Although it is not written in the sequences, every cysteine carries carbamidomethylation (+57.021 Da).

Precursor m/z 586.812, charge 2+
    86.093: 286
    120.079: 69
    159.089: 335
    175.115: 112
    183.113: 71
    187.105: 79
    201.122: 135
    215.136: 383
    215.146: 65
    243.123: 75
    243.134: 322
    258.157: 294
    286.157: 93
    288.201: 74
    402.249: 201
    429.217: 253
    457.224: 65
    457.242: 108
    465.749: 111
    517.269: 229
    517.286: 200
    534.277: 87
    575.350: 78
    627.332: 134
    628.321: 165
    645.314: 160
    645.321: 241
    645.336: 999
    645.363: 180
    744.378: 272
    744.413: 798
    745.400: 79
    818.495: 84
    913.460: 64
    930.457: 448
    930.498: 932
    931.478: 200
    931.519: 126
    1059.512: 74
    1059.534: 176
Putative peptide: LEWVQDNIR
Conf.: confident
Runners-up: none found
Modified residues: none; Elemental formula: C52H81N15O16; Share of listed intensity explained: 47%; Backbone bonds with an ion: 8 of 8; Precursor neutral mass: 1171.609 Da; Residues whose order the peaks leave open: none
Matched peaks: 175.115 -> y(1) | 288.201 -> y(2) | 402.249 -> y(3) | 517.269 -> y(4) | 645.336 -> y(5) | 744.413 -> y(6) | 465.749 -> y(7)++ | 1059.512 -> y(8) | 243.134 -> b(2) | 429.217 -> b(3) | 627.332 -> y(5)-H2O | 913.460 -> y(7)-NH3 | 457.224 -> y(7)-NH3++ | 215.136 -> a(2) | 286.157 -> internal-WV | 86.093 -> imm. L/I

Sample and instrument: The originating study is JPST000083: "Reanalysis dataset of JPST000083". The sample under study is from Homo sapiens. Protease: trypsin. The mass spectrometer used for acquisition was TripleTOF 5600.